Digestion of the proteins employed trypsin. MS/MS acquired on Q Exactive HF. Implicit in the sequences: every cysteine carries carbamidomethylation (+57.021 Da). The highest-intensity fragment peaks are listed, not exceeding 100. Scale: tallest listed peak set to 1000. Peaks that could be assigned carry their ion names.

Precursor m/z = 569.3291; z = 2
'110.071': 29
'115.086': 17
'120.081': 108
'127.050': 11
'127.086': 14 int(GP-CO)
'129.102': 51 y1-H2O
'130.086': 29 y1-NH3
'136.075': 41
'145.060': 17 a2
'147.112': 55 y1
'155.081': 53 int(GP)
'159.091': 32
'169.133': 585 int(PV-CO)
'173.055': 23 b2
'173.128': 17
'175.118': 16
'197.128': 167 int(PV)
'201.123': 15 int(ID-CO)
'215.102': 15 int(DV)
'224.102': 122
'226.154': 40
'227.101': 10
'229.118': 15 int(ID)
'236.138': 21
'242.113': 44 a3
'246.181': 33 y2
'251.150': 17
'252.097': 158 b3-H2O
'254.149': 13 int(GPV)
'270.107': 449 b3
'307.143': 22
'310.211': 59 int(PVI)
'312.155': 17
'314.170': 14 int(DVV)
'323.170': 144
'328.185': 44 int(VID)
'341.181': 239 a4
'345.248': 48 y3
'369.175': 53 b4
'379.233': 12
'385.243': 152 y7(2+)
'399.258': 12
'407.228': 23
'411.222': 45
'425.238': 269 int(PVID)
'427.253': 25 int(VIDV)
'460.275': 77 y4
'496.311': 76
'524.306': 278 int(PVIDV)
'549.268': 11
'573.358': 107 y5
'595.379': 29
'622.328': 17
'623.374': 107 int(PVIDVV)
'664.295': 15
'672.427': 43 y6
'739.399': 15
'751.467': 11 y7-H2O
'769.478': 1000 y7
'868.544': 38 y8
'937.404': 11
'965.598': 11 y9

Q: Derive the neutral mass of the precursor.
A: 1136.644 Da, from (m/z − 1.00728) × 2.

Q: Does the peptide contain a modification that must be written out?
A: Modifications to report: none.

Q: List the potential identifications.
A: DGPVPVIDVVK (99%)